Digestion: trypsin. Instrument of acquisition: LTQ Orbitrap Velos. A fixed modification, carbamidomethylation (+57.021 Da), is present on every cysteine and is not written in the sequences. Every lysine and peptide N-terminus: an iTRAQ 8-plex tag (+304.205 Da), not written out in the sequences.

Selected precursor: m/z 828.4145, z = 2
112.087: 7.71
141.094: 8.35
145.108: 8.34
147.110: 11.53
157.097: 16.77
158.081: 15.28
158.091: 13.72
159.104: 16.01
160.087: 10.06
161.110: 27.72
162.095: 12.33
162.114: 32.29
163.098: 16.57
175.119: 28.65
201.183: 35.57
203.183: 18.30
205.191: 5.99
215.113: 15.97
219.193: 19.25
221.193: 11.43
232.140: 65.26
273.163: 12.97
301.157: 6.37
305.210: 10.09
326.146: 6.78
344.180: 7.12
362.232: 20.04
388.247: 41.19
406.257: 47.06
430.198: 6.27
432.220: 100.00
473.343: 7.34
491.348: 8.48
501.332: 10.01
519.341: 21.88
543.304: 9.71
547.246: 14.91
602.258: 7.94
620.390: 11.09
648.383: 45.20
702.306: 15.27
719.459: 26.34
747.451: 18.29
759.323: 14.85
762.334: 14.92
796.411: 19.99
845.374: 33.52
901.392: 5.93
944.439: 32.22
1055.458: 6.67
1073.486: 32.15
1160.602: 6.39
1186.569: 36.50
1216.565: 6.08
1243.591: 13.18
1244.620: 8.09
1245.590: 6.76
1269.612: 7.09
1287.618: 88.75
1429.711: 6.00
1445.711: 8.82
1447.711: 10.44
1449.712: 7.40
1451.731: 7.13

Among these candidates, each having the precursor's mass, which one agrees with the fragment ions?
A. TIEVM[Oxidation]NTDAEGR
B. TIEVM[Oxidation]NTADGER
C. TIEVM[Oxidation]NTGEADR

A, which is TIEVM[Oxidation]NTDAEGR. Tally of matched b and y ions: 9 for A, 7 for B and 7 for C.

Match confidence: 99%
Labelled peaks: imm(R-NH3) = 112.087, y1-NH3 = 158.091, y1 = 175.119, y2-NH3 = 215.113, y2 = 232.140, whole tag = 305.210, b1 = 406.257, y4 = 432.220, a2 = 491.348, b2-H2O = 501.332, b2 = 519.341, y5 = 547.246, a3 = 620.390, b3 = 648.383, a4 = 719.459, b4 = 747.451, y7 = 762.334, prec-CH4SO²⁺ = 796.411, y8-CH4SO = 845.374, y9-CH4SO = 944.439, y10-CH4SO = 1073.486, b8-CH4SO = 1160.602, y11-CH4SO = 1186.569